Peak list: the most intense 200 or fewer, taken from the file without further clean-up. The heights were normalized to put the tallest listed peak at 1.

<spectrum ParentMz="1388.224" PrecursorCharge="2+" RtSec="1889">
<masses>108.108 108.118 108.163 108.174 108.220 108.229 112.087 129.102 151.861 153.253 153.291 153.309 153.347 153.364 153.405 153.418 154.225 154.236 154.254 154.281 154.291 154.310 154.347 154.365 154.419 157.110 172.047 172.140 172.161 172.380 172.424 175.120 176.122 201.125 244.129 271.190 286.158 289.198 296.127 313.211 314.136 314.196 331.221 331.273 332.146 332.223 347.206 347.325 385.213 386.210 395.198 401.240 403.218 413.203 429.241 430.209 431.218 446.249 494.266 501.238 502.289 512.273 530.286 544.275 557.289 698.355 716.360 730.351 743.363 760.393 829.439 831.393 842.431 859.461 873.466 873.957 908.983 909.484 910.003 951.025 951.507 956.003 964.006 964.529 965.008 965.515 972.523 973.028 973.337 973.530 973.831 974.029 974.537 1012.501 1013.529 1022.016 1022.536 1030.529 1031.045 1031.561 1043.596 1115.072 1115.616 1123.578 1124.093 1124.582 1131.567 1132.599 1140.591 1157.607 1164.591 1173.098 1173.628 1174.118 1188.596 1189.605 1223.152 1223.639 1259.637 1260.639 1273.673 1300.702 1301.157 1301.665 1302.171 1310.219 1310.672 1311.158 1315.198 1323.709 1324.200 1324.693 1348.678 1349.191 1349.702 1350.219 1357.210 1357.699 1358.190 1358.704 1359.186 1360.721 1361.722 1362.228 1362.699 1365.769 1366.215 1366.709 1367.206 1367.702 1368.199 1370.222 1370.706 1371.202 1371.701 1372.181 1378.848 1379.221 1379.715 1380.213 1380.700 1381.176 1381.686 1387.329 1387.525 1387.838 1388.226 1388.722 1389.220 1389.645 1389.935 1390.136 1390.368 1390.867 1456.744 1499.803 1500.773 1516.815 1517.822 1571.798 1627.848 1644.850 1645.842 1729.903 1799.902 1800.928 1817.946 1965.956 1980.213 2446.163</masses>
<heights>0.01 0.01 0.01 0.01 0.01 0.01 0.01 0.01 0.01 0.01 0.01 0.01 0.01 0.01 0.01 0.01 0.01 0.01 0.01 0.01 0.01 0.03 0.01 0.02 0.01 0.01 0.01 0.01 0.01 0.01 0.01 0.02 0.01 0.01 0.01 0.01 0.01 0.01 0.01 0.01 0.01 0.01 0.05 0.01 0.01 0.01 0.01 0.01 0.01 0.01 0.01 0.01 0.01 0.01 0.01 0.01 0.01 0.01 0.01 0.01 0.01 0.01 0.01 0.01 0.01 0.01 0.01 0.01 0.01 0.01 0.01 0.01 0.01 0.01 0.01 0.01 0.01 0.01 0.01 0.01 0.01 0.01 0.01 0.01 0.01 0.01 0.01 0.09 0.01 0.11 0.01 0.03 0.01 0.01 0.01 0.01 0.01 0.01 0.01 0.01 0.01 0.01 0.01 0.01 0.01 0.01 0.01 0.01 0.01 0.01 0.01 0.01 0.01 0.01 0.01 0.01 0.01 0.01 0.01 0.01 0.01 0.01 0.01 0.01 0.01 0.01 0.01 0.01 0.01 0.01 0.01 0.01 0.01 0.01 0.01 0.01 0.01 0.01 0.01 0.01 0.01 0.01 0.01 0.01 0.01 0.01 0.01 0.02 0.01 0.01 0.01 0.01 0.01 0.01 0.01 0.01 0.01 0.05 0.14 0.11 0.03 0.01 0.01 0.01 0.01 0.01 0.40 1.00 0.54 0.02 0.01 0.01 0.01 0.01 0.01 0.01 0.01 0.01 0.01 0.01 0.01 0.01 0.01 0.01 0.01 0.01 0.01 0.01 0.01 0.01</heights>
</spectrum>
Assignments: y1 175.120 | y2 331.221 | y3 446.249 | y5 760.393 | y6 859.461 | y8 1043.596 | y9 1157.607 | y12 1516.815 | y14 1644.850 | y15++ 873.466 | y16++ 908.983 | y17++ 973.028 | y19++ 1123.578 | y20++ 1173.098 | y23++ 1323.709 | b3 332.146 | b4 431.218 | b5 530.286 | b6 716.360 | b7 831.393 | b9 1030.529 | b10 1131.567 | b11 1188.596 | b12 1259.637 | b23++ 1301.157 | y1-H2O 157.110 | y2-H2O 313.211 | y2-NH3 314.196 | y4-NH3 557.289 | y5-NH3 743.363 | y6-NH3 842.431 | y9-NH3 1140.591 | y12-NH3 1499.803 | y14-NH3 1627.848 | y16-NH3 1799.902 | y17-H2O++ 964.006 | y17-NH3++ 964.529 | y18-NH3++ 1022.016 | y19-NH3++ 1115.072 | y20-NH3++ 1164.591 | y23-NH3++ 1315.198 | b3-H2O 314.136 | b4-H2O 413.203 | b5-H2O 512.273 | b6-H2O 698.355 | b9-H2O 1012.501 | a4 403.218 | a5 502.289 | precursor-H2O++ 1379.221 | precursor-NH3++ 1379.715 | precursor++ 1388.226 | internal TV 201.125 | internal DK 244.129 | internal VW 286.158 | internal TTVV 401.240 | internal WDK 430.209 | immonium R-NH3 112.087 | y1 isotope 176.122 | y2 isotope 332.223 | y16++ isotope 909.484 | y17++ isotope 973.530 | y17++ 2nd isotope 974.029 | y17++ 3rd isotope 974.537 | b11 isotope 1189.605 | b12 isotope 1260.639 | b23++ isotope 1301.665 | b23++ 2nd isotope 1302.171 | y23++ isotope 1324.200 | y23++ 2nd isotope 1324.693 | precursor-NH3++ isotope 1380.213 | precursor++ isotope 1388.722 | precursor++ 2nd isotope 1389.220 | y12 isotope 1517.822 | y14 isotope 1645.842
Top candidate: ETTVVWDKATGAPVYNAIVWQDRR (99%)
Mods: none; Elemental formula: C125H191N35O37; Calculated mass: 2774.4140 Da; Intensity explained: 88%; Backbone bonds with an ion: 18 of 23; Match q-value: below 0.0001; Protein's organism: Nitratidesulfovibrio vulgaris; Measured neutral mass: 2774.433 Da; Order not shown by the fragments: P13-Y15, A17-I18, W20-Q21

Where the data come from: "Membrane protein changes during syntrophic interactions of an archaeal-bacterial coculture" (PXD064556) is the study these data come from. The study's record names Nitratidesulfovibrio vulgaris str. Hildenborough and Methanococcus maripaludis S2. Sample conditions: material: whole cells; medium: CCMA medium, anaerobic, 37 °C; time: stationary phase. Proteins were digested with trypsin. The peptide ions were fragmented by HCD; the mass spectrometer was Orbitrap Exploris 480.